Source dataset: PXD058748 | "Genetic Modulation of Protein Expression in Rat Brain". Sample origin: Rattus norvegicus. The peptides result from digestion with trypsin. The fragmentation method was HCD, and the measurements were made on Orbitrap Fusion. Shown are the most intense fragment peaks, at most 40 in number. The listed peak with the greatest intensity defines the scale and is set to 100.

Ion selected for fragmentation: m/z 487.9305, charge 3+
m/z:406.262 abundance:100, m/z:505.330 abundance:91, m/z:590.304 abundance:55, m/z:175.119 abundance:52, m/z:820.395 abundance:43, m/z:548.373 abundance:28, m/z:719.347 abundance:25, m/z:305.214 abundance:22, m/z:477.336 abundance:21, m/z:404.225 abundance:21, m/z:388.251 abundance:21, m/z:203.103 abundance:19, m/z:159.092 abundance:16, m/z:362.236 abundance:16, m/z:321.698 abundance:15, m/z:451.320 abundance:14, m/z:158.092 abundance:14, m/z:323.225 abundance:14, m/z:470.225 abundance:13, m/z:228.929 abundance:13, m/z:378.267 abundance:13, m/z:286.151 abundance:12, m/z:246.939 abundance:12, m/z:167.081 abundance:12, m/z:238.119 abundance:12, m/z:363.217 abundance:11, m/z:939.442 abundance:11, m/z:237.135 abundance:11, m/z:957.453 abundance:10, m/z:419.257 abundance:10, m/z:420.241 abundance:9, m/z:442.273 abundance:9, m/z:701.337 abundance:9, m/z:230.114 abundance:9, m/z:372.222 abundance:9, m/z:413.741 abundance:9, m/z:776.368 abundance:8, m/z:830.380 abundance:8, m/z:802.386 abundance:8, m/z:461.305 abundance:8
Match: [+304.2071]-TVHTEWTQR
Probability: 0.99
Runners-up: none in contention
Mods: a TMTpro tag on the N-terminus; Precursor error: +0.0 ppm; Share of listed intensity explained: 73%; Bond coverage: 7 of 8; Source protein: Acylamino-acid-releasing enzyme (Apeh, P13676)
Peak annotations: y1 at 175.119; y3 at 404.225; y4 at 590.304; y5 at 719.347; y6 at 820.395; y7 at 957.453; b1 at 406.262; b2 at 505.330; b3^2 at 321.698; b4^2 at 372.222; y1-NH3 at 158.092; y2-NH3 at 286.151; y5-H2O at 701.337; y6-H2O at 802.386; y7-H2O at 939.442; y7-H2O^2 at 470.225; b4-H2O^2 at 363.217; a1 at 378.267; a2 at 477.336; int(TQ) at 230.114; int(VH) at 237.135; immonium W at 159.092; cleaved tag at 305.214